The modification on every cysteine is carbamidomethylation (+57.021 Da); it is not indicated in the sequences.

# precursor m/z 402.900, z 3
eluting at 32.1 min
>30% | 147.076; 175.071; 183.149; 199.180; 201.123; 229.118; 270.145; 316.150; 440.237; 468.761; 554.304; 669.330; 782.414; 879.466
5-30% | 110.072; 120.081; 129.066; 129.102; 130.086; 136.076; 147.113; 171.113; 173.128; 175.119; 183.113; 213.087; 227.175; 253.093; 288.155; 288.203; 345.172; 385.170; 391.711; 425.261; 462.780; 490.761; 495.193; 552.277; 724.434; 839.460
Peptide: IITPLDEHLR 99%
Modifications: none
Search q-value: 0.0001
Source protein: SH3 domain-containing protein 19 (SH3D19, Q5HYK7)
Species: Homo sapiens
Measured neutral mass: 1205.678 Da
Fragment matches: imm. H (110.072); y1 (175.119); a2 (199.180); internal-LD-CO (201.123); b2 (227.175); internal-LD (229.118); y2 (288.203); y6++ (391.711); y3 (425.261); y7++ (440.237); y8++ (490.761); y4 (554.304); y5 (669.330); y7 (879.466)

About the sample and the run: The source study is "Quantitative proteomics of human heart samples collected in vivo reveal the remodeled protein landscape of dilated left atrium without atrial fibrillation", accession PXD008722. Source species: Homo sapiens. The sample: material: right atrium biopsy; clinical group: mitral valve regurgitation; fraction: 7. enzyme=trypsin. Acquired on Q Exactive with HCD.